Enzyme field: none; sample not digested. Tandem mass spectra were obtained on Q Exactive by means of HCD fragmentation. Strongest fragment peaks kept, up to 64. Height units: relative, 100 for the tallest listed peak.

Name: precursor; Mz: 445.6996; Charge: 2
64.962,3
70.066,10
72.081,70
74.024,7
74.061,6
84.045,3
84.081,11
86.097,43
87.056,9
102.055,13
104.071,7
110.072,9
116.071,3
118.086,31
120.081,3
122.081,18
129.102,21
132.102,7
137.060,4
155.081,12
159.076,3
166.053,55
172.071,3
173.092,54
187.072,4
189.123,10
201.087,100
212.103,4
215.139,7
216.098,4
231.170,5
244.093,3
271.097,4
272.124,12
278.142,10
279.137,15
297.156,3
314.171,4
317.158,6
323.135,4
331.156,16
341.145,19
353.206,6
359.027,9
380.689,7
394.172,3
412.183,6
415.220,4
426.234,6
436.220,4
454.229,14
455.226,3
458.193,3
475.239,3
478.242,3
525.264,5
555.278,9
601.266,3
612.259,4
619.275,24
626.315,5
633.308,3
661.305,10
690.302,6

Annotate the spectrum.
166.05 y(1); 279.14 y(2); 619.28 y(6); 201.09 b(2); 272.12 b(3); 612.26 b(7); 215.14 y(2)-CH4SO; 555.28 y(6)-CH4SO; 601.27 y(6)-H2O; 626.32 y(7)-CH4SO; 173.09 a(2); 155.08 internal PG; 159.08 internal GE-CO; 187.07 internal GE; 212.10 internal PGG; 244.09 internal GGE; 341.15 internal PGGE; 454.23 internal PGGEL; 70.07 Imm-P; 84.05 Imm-E-H2O; 86.10 Imm-L/I; 102.06 Imm-E

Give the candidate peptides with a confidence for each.
AEAPGGELM(ox)
Certainty: 0.99
Could also be: -

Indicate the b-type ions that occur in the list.
b2, b3 and b7.